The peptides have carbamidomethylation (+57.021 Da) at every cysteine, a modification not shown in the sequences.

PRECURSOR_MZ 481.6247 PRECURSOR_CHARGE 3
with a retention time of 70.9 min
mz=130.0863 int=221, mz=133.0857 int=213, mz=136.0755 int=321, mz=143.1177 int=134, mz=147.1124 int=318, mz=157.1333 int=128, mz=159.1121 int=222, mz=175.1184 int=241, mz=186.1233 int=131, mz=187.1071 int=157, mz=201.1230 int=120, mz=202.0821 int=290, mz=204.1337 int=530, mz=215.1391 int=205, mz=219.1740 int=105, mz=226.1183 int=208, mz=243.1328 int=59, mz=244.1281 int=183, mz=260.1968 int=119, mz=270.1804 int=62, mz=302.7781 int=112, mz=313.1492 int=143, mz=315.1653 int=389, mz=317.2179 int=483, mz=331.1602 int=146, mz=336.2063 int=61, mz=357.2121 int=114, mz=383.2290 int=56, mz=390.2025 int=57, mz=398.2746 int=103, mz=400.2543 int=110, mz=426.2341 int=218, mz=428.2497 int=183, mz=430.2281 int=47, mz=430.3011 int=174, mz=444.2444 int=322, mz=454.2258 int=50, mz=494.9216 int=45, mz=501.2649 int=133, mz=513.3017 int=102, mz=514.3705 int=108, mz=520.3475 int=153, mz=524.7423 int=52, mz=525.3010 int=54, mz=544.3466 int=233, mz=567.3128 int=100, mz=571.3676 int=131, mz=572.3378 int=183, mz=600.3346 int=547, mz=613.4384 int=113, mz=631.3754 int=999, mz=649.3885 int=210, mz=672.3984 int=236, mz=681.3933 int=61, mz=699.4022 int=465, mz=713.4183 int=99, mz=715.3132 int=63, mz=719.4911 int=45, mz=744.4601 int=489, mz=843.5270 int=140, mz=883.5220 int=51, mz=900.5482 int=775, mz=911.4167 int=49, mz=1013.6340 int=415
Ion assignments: y6 631.3754 | y9 900.5482 | b6 600.3346 | y2 204.1337 | y7 744.4601 | y3 317.2179 | b7 699.4022 | y10 1013.6340 | internal-ISN 315.1653 | internal-SDKL 444.2444 | y1 147.1124 | internal-SN 202.0821 | y13(2+) 672.3984 | y5 544.3466 | y3(2+) 159.1121 | y1-17 130.0863 | internal-ISNL 428.2497 | a6 572.3378 | internal-DK 244.1281 | y4 430.3011 | b2 187.1071 | internal-SDK 331.1602 | internal-SDK-18 313.1492 | y8 843.5270 | y2-18 186.1233 | y11(2+) 571.3676 | internal-IS 201.1230 | internal-DKL 357.2121 | internal-KLGV 398.2746 | internal-LGV 270.1804 | b7-18 681.3933 | b5-18 525.3010 | y9-17 883.5220 | b4 430.2281
Ranked matches:
1. VSDKLGVISNLLGK (high)
Mods: none
Elemental formula: C64H115N17O20
Calculated mass: 1441.8504 Da
Bond coverage: 13 of 13
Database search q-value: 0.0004
Precursor neutral mass: 1441.852 Da

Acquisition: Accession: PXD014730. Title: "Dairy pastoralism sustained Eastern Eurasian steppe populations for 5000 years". Recorded for this sample: organism: Homo sapiens (ancient); material: dental calculus; extract: demineralized, SP3 protein extraction. Digestion protease: trypsin. The mass spectrometer used for acquisition was Q Exactive.